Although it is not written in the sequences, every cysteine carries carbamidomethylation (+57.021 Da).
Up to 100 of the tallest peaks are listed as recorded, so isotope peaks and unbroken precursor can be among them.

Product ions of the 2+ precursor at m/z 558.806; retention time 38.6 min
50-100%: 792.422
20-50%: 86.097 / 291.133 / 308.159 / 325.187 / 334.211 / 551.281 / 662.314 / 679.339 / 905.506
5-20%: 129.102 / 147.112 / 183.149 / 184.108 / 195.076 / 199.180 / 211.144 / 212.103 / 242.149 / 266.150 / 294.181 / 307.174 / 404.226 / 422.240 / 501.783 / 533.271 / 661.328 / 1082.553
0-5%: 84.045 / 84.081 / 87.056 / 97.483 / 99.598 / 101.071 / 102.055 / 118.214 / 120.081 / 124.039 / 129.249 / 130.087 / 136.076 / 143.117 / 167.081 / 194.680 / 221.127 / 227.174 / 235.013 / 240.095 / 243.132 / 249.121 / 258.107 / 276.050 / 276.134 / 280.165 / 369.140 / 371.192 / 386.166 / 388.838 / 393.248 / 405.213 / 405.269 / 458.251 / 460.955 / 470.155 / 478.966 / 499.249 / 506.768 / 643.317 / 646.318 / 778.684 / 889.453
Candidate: NPIIQEQFK
Est. probability: 99%
Matched intensity: 80%
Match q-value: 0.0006
Protein's organism: Paramecium tetraurelia
Neutral mass: 1115.597 Da
Assignments:
792.42: y6
679.34: y5
86.10: L/I immonium
905.51: y7
662.31: y5-NH3
325.19: b3
551.28: y4
308.16: b3-NH3
183.15: int PI-CO
147.11: y1
211.14: int PI
184.11: a2
294.18: y2
212.10: b2
129.10: y1-H2O
661.33: y5-H2O
422.24: y3
199.18: int II-CO
195.08: b2-NH3
533.27: y4-H2O
242.15: int IQ
501.78: y8²⁺
307.17: b3-H2O
404.23: y3-H2O
405.21: y3-NH3
120.08: F immonium
84.08: K-NH3 immonium
258.11: int QE
101.07: Q immonium
499.25: int IQEQ
386.17: int QEQ
227.17: int II
87.06: a1
130.09: y1-NH3
371.19: int IQE
276.13: int QF
84.05: E-H2O immonium
240.10: int QE-H2O
102.06: E immonium

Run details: This sample is of Paramecium tetraurelia origin. Cleaved with trypsin. Tandem mass spectra were obtained on timsTOF Pro 2.